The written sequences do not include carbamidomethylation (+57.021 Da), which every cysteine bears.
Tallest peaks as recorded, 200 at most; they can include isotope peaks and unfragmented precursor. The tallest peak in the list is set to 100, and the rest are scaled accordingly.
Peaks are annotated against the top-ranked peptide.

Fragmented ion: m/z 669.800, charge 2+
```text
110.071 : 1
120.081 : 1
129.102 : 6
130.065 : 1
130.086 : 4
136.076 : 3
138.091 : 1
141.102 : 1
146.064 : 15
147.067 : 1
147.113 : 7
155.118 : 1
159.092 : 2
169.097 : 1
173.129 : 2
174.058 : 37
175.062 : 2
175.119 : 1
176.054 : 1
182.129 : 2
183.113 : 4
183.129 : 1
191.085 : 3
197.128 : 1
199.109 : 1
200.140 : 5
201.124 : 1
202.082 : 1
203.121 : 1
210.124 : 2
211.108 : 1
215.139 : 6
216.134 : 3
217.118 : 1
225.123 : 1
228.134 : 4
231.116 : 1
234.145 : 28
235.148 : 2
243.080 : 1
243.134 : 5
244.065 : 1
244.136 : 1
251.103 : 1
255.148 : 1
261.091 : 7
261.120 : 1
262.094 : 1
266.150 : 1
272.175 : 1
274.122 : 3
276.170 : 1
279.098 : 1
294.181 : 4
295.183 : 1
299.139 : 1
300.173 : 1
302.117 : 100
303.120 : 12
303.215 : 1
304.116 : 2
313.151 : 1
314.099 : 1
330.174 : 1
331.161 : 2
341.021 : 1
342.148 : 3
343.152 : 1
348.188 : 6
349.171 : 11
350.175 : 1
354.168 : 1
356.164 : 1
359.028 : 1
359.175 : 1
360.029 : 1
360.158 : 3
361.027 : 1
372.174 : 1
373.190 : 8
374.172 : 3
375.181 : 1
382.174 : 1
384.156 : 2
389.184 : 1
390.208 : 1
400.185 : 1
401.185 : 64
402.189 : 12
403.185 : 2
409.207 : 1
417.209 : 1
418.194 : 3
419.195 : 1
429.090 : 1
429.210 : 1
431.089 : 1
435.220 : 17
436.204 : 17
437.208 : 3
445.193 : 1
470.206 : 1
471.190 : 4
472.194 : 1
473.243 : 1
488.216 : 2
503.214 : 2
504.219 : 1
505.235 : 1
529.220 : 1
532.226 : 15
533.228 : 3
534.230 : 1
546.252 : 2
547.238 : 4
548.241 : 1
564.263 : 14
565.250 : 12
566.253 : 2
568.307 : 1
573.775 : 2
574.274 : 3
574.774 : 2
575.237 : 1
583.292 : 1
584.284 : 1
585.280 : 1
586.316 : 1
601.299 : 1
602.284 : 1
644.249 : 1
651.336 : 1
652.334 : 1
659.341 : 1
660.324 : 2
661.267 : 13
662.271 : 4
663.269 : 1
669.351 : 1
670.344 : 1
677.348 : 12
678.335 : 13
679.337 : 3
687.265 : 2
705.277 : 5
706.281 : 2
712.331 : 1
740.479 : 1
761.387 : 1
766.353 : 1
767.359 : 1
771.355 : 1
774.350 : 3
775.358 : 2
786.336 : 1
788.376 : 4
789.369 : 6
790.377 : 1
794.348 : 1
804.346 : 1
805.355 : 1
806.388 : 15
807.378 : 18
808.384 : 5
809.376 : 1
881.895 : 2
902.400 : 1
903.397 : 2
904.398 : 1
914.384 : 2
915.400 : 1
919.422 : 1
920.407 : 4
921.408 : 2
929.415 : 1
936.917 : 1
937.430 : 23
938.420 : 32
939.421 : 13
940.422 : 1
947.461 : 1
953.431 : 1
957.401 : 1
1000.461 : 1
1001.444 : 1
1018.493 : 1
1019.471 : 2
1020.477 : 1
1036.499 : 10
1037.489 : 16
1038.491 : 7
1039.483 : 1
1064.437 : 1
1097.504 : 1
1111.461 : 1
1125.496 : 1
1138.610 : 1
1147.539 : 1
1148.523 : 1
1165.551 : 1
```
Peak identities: 147.113 y1 | 234.145 y2 | 348.188 y3 | 435.220 y4 | 564.263 y5 | 677.348 y6 | 806.388 y7 | 937.430 y8 | 1036.499 y9 | 129.102 y1-H2O | 130.086 y1-NH3 | 216.134 y2-H2O | 217.118 y2-NH3 | 330.174 y3-H2O | 331.161 y3-NH3 | 417.209 y4-H2O | 418.194 y4-NH3 | 546.252 y5-H2O | 547.238 y5-NH3 | 274.122 y5-NH3^2+ | 659.341 y6-H2O | 660.324 y6-NH3 | 788.376 y7-H2O | 789.369 y7-NH3 | 919.422 y8-H2O | 920.407 y8-NH3 | 1018.493 y9-H2O | 1019.471 y9-NH3 | 1147.539 y10-NH3 | 573.775 y10-H2O^2+ | 574.274 y10-NH3^2+ | 644.249 b5-H2O | 342.148 internal VME-H2O | 354.168 internal ELE-H2O | 356.164 internal MEL-H2O | 359.175 internal QVM | 360.158 internal VME | 372.174 internal ELE | 374.172 internal MEL | 473.243 internal VMEL | 488.216 internal QVME | 503.214 internal MELE | 235.148 y2 M+1 | 343.152 internal VME-H2O M+1 | 419.195 y4-NH3 M+1 | 504.219 internal MELE M+1 | 548.241 y5-NH3 M+1 | 574.774 y10-NH3^2+ M+1 | 790.377 y7-NH3 M+1 | 921.408 y8-NH3 M+1 | 1020.477 y9-NH3 M+1
First choice: [Carbamyl]-MQVMELESNSK
Assignment confidence: 0.90
Not ruled out: nothing close
Modified residues: carbamylation on the N-terminus | Formula: C53H91N15O21S2 | Precursor neutral mass: 1337.585 Da

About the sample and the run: Taxonomy: Homo sapiens. The method of fragmentation was HCD.